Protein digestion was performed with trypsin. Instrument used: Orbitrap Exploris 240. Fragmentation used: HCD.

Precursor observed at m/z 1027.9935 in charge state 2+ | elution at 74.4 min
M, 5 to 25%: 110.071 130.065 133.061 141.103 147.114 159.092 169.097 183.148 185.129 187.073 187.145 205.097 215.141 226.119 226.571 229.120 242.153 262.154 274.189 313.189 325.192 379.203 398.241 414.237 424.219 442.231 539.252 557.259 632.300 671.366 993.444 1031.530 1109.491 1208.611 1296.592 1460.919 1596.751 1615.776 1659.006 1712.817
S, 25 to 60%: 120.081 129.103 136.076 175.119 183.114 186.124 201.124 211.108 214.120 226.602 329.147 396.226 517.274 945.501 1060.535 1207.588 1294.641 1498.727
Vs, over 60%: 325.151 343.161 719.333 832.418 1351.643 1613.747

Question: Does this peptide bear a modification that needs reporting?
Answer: No reportable modification.

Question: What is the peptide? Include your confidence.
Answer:
1) EVNVDFGSFDILSDNEVR - 99%

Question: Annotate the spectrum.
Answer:
ion	m/z
Imm-F	120.081
y1	175.119
int(VN-CO)	186.124
a2	201.124
int(FG)	205.097
b2-H2O	211.108
int(VN)	214.120
b2	229.120
y2	274.189
int(VNV)	313.189
b3-H2O	325.151
int(NVD)	329.147
b3	343.161
a4	414.237
b4-H2O	424.219
b4	442.231
y4	517.274
b5-H2O	539.252
b5	557.259
y5	632.300
y6	719.333
y7	832.418
y8	945.501
y9	1060.535
y10	1207.588
y11	1294.641
y12	1351.643
y13	1498.727
y14	1613.747
y15	1712.817